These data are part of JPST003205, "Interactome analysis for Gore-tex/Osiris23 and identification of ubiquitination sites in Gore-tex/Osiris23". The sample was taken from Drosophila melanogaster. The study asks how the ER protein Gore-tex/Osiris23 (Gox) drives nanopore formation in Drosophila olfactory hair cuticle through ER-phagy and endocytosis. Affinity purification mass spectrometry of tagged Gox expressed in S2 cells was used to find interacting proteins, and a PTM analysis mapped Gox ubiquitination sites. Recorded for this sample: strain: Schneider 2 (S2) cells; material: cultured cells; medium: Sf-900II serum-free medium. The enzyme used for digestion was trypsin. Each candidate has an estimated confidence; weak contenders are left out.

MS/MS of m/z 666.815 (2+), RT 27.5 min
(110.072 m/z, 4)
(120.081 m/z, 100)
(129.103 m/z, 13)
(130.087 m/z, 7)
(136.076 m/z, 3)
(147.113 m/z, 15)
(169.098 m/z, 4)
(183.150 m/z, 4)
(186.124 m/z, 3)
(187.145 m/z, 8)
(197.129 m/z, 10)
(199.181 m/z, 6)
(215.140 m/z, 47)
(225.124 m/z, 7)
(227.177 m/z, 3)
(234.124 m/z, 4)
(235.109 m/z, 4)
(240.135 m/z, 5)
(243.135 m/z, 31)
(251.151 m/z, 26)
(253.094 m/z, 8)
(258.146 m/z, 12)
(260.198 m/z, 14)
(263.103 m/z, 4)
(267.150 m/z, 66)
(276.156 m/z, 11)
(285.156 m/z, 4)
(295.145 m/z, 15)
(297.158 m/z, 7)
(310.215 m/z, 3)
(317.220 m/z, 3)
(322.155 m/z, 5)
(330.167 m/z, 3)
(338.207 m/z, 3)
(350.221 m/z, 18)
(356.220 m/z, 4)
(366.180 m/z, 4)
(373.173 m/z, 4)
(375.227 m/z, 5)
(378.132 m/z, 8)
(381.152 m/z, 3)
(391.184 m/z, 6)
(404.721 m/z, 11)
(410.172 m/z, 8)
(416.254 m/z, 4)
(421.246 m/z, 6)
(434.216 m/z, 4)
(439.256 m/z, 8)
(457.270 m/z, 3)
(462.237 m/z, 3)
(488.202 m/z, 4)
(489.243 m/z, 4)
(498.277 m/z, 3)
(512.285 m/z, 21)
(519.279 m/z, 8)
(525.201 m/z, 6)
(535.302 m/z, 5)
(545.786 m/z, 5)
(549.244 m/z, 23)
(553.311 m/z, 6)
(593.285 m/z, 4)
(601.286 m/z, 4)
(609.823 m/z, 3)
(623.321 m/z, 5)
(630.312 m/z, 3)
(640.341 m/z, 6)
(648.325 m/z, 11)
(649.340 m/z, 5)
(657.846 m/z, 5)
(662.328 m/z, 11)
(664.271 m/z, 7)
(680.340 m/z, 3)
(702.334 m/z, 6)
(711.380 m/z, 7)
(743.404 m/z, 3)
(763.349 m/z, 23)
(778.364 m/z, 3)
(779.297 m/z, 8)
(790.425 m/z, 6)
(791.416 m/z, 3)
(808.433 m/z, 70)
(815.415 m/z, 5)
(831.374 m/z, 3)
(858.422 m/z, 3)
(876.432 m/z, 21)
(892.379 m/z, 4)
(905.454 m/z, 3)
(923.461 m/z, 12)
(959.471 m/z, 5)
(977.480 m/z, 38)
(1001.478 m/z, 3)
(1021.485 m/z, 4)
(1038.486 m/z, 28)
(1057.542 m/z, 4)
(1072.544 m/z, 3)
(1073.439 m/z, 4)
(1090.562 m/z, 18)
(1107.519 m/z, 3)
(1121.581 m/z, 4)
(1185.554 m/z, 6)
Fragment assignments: 147.11 = y1, 260.20 = y2, 375.23 = y3, 512.29 = y4, 640.34 = y5, 711.38 = y6, 808.43 = y7, 404.72 = y7 2+, 923.46 = y8, 462.24 = y8 2+, 1038.49 = y9, 1185.55 = y10, 593.29 = y10 2+, 295.15 = b2, 410.17 = b3, 525.20 = b4, 1073.44 = b9, 129.10 = y1-H2O, 130.09 = y1-NH3, 623.32 = y5-NH3, 790.43 = y7-H2O, 905.45 = y8-H2O, 267.15 = a2, 169.10 = int PA, 235.11 = int FD-CO, 253.09 = int HD, 263.10 = int FD, 297.16 = int PAQ, 366.18 = int HDL, 378.13 = int FDD, 381.15 = int QHD, 434.22 = int PAQH, 549.24 = int PAQHD, 662.33 = int PAQHDL, 110.07 = immonium H, 120.08 = immonium F
Possible identities:
1. FFDDPAQHDLK (99%)
Modifications: none
Formula: C61H85N15O19
Matched intensity: 51%
Backbone bonds with an ion: 10 of 10
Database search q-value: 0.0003
Source protein: GH11341p (Rpn5, Q9V3Z4)
Organism: Drosophila melanogaster
Neutral mass: 1331.615 Da
Probable second peptide in the scan: ELLTLDEKDEK (2+), giving 243.14 = b2, 276.16 = y2, 356.22 = b3, 391.18 = y3, 457.27 = b4, 519.28 = y4, 648.33 = y5, 763.35 = y6, 876.43 = y7, 977.48 = y8, 1057.54 = b9, 1090.56 = y9